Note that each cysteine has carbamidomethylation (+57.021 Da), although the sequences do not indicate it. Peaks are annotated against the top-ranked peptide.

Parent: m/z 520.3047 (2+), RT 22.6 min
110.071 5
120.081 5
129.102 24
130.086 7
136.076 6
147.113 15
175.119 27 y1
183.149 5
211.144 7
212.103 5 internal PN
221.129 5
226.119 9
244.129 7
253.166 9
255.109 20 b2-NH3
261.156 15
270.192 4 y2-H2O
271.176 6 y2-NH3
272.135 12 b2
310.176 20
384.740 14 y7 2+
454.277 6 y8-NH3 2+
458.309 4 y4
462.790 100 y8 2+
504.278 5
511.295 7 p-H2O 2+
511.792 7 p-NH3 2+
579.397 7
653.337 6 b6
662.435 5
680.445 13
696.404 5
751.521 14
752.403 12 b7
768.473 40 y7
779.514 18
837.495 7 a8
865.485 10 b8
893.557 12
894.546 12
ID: DRPNVAVLR
How sure: confident
Other contenders: none close
Modifications: none
Elemental formula: C44H78N16O13
Share of listed intensity explained: 56%
Bond coverage: 6 of 8
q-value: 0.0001
Precursor neutral mass: 1038.595 Da
Order not fixed by the main ion series: P3-V5

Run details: Digested with trypsin. The measurements used Orbitrap Exploris 480 as the mass spectrometer and HCD for fragmentation.